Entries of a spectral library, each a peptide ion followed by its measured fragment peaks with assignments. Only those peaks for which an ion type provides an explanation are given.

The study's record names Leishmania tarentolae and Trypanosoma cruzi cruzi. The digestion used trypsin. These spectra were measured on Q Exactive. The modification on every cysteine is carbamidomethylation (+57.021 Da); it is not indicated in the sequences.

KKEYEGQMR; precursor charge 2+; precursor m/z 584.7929
84.0811 / 1.00 = imm K-NH3, 620.2824 / 0.12 = y5
783.3386 / 0.32 = y6, 912.3811 / 0.48 = y7
1040.4824 / 0.25 = y8
Certainty: high

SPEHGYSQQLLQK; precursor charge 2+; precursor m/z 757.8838
110.0714 / 0.42 = imm H, 129.1022 / 0.33 = y1-H2O
130.0859 / 0.18 = y1-NH3, 147.1131 / 0.39 = y1
157.0970 / 0.25 = a2, 185.0920 / 0.31 = b2
242.1491 / 0.36 = internal-QL, 257.1600 / 0.37 = y2-H2O
258.1437 / 0.73 = y2-NH3, 267.1082 / 0.31 = internal-EH
275.1714 / 0.65 = y2, 296.1233 / 0.15 = b3-H2O
388.2545 / 0.48 = y3, 423.1979 / 0.27 = a4
451.1948 / 0.46 = b4, 498.7127 / 0.15 = b9-H2O++
501.3381 / 0.30 = y4, 507.7180 / 0.50 = b9++
564.2524 / 0.20 = b10++, 601.3195 / 1.00 = y10++
629.3956 / 0.13 = y5, 671.2777 / 0.14 = b6
714.3604 / 0.27 = y12++, 749.3610 / 0.16 = precursor-NH3++
844.4874 / 0.22 = y7, 886.3641 / 0.18 = b8
1007.5336 / 0.22 = y8, 1014.4205 / 0.64 = b9
1064.5771 / 0.84 = y9, 1127.5061 / 0.60 = b10
1201.6204 / 0.25 = y10, 1240.5892 / 0.54 = b11
1330.6669 / 0.13 = y11, 1368.6565 / 0.12 = b12
Certainty: high

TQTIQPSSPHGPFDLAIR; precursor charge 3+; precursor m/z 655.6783
175.1188 / 0.11 = y1, 187.1436 / 0.16 = internal-TI-CO
202.1177 / 0.08 = a2, 212.1029 / 0.07 = b2-H2O
215.1392 / 0.07 = internal-TI, 230.1128 / 0.49 = b2
235.1177 / 0.08 = internal-PH, 313.1500 / 0.21 = b3-H2O
331.1602 / 0.19 = b3, 426.2339 / 0.07 = b4-H2O
472.3229 / 0.22 = y4, 513.2795 / 0.14 = y9++
552.8008 / 0.07 = y10-H2O++, 561.8048 / 0.22 = y10++
596.3116 / 0.06 = y11-H2O++, 605.3190 / 0.09 = y11++
648.8413 / 0.09 = y12++, 697.3624 / 1.00 = y13++
752.3898 / 0.47 = y14-H2O++, 752.8793 / 0.64 = y14-NH3++
761.3955 / 0.07 = y14++, 817.9314 / 0.08 = y15++
831.4707 / 0.19 = y7, 868.4608 / 0.32 = y16++
888.4914 / 0.38 = y8, 1025.5519 / 0.11 = y9
1122.5992 / 0.24 = y10, 1209.6382 / 0.07 = y11
1393.7197 / 0.45 = y13
Certainty: high

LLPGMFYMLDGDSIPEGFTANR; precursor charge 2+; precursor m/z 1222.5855
175.1186 / 0.05 = y1, 199.1810 / 0.05 = a2
286.1217 / 0.22 = internal-PGM, 311.1372 / 0.05 = internal-FY
360.1980 / 0.05 = y3, 433.1889 / 0.11 = internal-PGMF
461.2459 / 0.08 = y4, 596.2540 / 0.13 = internal-PGMFY
665.3340 / 0.12 = y6, 727.2968 / 0.10 = internal-PGMFYM
874.4019 / 0.04 = y8-NH3, 891.4309 / 1.00 = y8
1004.5212 / 0.06 = y9, 1091.5402 / 0.27 = y10
1109.4973 / 0.18 = y20++, 1263.5950 / 0.32 = y12
1378.6281 / 0.41 = y13, 1491.6998 / 0.28 = y14
1622.7448 / 0.28 = y15, 1785.8236 / 0.23 = y16
2217.9756 / 0.04 = y20
Certainty: high